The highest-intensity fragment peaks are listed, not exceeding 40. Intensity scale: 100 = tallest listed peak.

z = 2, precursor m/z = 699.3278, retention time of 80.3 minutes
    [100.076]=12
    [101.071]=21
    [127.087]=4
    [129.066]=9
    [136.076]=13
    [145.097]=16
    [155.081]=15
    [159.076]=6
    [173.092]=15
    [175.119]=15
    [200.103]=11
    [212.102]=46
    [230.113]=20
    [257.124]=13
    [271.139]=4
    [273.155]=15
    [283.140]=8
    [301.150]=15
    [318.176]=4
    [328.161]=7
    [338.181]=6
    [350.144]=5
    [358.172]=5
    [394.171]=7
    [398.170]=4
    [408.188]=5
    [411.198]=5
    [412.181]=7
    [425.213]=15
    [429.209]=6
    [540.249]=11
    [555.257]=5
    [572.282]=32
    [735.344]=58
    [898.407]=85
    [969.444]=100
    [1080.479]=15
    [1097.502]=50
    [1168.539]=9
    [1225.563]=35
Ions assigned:
175.12  y1 +R
338.18  y2 +Y
425.21  y3 +S
572.28  y4 +F
735.34  y5 +Y
898.41  y6 +Y
969.44  y7 +A
1097.50  y8 +Q
1168.54  y9 +A
1225.56  y10 +G
173.09  b2 +AT
230.11  b3 +G
301.15  b4 +A
429.21  b5 +Q
408.19  y3-NH3
555.26  y4-NH3
1080.48  y8-NH3
540.25  y8-H2O 2+
155.08  b2-H2O
212.10  b3-H2O
283.14  b4-H2O
411.20  b5-H2O
412.18  b5-NH3
145.10  a2
273.16  a4
129.07  int. GA
159.08  int. TG
200.10  int. AQ
257.12  int. GAQ
271.14  int. AQA
328.16  int. GAQA
358.17  int. TGAQ
398.17  int. AYY
101.07  Q immonium
136.08  Y immonium
Best candidate: ATGAQAYYFSYR [0.99]
Modifications: none
Formula: C65H88N16O19
Precursor neutral mass: 1396.641 Da
Residues the ladder does not order: A1-T2

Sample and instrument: Species: Chlamydomonas reinhardtii. Recorded for this sample: material: soluble secretome of mating gametes; extract: SDS-PAGE gel slice, tryptic digest. The digestion used trypsin. Instrument: Orbitrap Fusion.